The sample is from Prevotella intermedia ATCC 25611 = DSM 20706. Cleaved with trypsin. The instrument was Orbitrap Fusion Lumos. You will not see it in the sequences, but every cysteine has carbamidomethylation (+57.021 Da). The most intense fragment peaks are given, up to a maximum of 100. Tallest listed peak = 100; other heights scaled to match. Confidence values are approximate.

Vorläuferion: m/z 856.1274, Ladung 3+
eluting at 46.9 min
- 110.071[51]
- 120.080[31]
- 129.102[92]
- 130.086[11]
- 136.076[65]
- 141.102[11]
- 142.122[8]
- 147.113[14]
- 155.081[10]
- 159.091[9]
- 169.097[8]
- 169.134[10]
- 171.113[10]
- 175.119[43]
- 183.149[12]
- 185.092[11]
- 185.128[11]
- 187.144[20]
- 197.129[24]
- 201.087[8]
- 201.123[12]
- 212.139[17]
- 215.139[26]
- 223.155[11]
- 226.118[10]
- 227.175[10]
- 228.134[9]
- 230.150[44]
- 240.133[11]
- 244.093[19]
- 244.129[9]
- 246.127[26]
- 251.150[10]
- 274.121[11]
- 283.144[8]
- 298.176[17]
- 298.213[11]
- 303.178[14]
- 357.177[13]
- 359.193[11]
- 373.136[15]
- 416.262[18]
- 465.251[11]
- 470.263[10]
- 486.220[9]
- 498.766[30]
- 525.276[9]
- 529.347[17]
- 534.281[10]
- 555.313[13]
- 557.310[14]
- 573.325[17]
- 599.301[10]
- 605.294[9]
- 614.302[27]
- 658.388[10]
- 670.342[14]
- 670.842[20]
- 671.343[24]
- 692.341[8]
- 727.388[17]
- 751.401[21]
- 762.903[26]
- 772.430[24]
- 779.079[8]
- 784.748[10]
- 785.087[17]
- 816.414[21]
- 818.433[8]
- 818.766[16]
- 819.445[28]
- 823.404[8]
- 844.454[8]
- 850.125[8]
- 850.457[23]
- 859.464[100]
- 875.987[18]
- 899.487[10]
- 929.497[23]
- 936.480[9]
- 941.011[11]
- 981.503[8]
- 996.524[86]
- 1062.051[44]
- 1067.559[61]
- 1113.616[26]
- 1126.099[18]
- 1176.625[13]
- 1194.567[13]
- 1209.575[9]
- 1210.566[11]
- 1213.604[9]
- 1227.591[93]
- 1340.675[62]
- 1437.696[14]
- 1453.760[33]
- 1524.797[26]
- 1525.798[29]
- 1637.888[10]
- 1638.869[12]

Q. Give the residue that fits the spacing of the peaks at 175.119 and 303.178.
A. Gap of 128.059 observed, consistent with residue mass 128.059 for glutamine (Q).

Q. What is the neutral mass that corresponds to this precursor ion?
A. Neutral mass: 2565.360 Da; formula: (m/z − 1.00728) × 3.

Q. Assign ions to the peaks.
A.
175.119	y1 +R
303.178	y2 +Q
416.262	y3 +L
529.347	y4 +I
658.388	y5 +E
772.430	y6 +N
859.464	y7 +S
996.524	y8 +H
498.766	y8 2+
1067.559	y9 +A
534.281	y9 2+
1227.591	y10 +C
614.302	y10 2+
1340.675	y11 +L
670.842	y11 2+
1453.760	y12 +L
727.388	y12 2+
1524.797	y13 +A
762.903	y13 2+
1637.888	y14 +L
819.445	y14 2+
875.987	y15 2+ +L
1062.051	y18 2+ +ENE
1126.099	y19 2+ +K
1176.625	y20 2+ +T
784.748	y20 3+
818.433	y21 3+ +T
215.139	b2 +LT
573.325	b5 +TKE
816.414	b7 +NE
929.497	b8 +L
465.251	b8 2+
1113.616	b10 +LA
557.310	b10 2+
525.276	y9-H2O 2+
1209.575	y10-H2O
1210.566	y10-NH3
605.294	y10-H2O 2+
197.129	b2-H2O
298.176	b3-H2O
555.313	b5-H2O
670.342	b6-NH3
187.144	a2
850.125	parent-H2O 3+
850.457	parent-NH3 3+
185.128	internal LA
212.139	internal TK-H2O
227.175	internal LL
230.150	internal TK
244.093	internal EN
246.127	internal LC-CO
274.121	internal LC
298.213	internal LLA
357.177	internal NEL
359.193	internal TKE
373.136	internal ENE
470.263	internal NELL
486.220	internal ENEL
110.071	immonium H
671.343	y11 2+ M+1
785.087	y20 3+ M+1
818.766	y21 3+ M+1
1525.798	y13 M+1

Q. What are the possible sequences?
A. LTTKENELLALLCAHSNEILQR [high]